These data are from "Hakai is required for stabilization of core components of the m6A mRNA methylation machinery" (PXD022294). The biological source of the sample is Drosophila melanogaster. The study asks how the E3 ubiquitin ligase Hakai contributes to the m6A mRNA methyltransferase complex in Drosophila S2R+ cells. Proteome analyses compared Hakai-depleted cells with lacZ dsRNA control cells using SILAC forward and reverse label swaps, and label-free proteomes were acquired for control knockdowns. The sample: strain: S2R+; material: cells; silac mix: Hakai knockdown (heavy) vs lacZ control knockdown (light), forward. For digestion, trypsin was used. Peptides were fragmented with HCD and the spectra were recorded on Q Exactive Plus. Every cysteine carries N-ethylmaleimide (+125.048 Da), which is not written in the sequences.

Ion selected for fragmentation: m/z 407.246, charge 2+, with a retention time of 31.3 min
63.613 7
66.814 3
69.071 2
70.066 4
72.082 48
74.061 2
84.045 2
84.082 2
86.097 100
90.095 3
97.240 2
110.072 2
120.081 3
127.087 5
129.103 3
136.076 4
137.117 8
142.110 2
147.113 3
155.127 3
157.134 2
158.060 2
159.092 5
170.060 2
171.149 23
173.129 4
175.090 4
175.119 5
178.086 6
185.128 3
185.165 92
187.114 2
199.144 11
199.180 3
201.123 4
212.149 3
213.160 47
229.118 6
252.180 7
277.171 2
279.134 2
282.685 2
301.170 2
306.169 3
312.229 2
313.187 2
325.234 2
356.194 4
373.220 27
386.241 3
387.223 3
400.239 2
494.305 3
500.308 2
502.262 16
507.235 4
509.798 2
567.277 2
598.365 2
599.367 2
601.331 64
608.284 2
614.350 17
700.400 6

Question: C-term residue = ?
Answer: Arginine, i.e. R.

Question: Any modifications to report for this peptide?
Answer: Nope.

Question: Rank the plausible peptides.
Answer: IVVEPTR
Match confidence: very likely
Lower-ranked matches: n/a

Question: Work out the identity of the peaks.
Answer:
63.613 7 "unknown"
66.814 3 "unknown"
69.071 2 "unknown"
70.066 4 "immonium P"
72.082 48 "immonium V"
74.061 2 "immonium T"
84.045 2 "immonium E-H2O"
84.082 2 "unknown"
86.097 100 "immonium L/I"
90.095 3 "unknown"
97.240 2 "unknown"
110.072 2 "unknown"
120.081 3 "unknown"
127.087 5 "unknown"
129.103 3 "unknown"
136.076 4 "unknown"
137.117 8 "unknown"
142.110 2 "unknown"
147.113 3 "unknown"
155.127 3 "unknown"
157.134 2 "unknown"
158.060 2 "unknown"
159.092 5 "unknown"
170.060 2 "unknown"
171.149 23 "int VV-CO"
173.129 4 "unknown"
175.090 4 "unknown"
175.119 5 "y1"
178.086 6 "unknown"
185.128 3 "unknown"
185.165 92 "a2"
187.114 2 "unknown"
199.144 11 "int VV"
199.180 3 "unknown"
201.123 4 "int VE-CO"
212.149 3 "unknown"
213.160 47 "b2"
229.118 6 "int VE"
252.180 7 "unknown"
277.171 2 "unknown"
279.134 2 "unknown"
282.685 2 "unknown"
301.170 2 "y5++"
306.169 3 "unknown"
312.229 2 "b3"
313.187 2 "unknown"
325.234 2 "unknown"
356.194 4 "y3-NH3"
373.220 27 "y3"
386.241 3 "unknown"
387.223 3 "unknown"
400.239 2 "unknown"
494.305 3 "unknown"
500.308 2 "unknown"
502.262 16 "y4"
507.235 4 "unknown"
509.798 2 "unknown"
567.277 2 "unknown"
598.365 2 "unknown"
599.367 2 "unknown"
601.331 64 "y5"
608.284 2 "unknown"
614.350 17 "unknown"
700.400 6 "y6"

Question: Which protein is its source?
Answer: JIL-1 anchoring and stabilizing protein, isoform A (Jasper, Q9VAA9), residues 289 to 295.

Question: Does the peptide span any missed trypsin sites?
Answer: Zero.